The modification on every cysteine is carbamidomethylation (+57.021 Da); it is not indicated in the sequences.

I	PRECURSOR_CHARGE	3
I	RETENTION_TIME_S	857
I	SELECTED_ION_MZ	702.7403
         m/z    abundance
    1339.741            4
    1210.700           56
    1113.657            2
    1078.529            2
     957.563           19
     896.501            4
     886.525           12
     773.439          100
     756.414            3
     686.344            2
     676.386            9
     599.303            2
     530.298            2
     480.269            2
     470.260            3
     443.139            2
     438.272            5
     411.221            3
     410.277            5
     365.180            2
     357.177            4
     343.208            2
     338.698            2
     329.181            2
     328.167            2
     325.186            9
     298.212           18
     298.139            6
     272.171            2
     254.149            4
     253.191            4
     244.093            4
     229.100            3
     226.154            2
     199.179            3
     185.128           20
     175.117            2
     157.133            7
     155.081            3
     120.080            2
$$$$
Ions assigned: 175.117 y1 +R; 272.171 y2 +P; 343.208 y3 +A; 480.269 y4 +H; 676.386 y6 +PV; 338.698 y6(2+); 773.439 y7 +P; 886.525 y8 +L; 957.563 y9 +A; 1113.657 y11 +GV; 1210.700 y12 +P; 1339.741 y13 +E; 185.128 b2 +LA; 298.212 b3 +L; 896.501 b9; 756.414 y7-17; 157.133 a2; 155.081 int(PG); 244.093 int(GDA); 254.149 int(PGV); 325.186 int(PGVA); 357.177 int(LGDA); 411.221 int(ALEP); 438.272 int(PGVAL)
Best match: LALLGDALEPGVALPPVHAPR [0.99]
PTMs: none
Calculated mass: 2105.1997 Da
Mass error: -0.3 ppm
Cleavages seen: 13 of 20
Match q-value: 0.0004

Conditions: The proteins underwent trypsin digestion. Acquired on Orbitrap Fusion Lumos.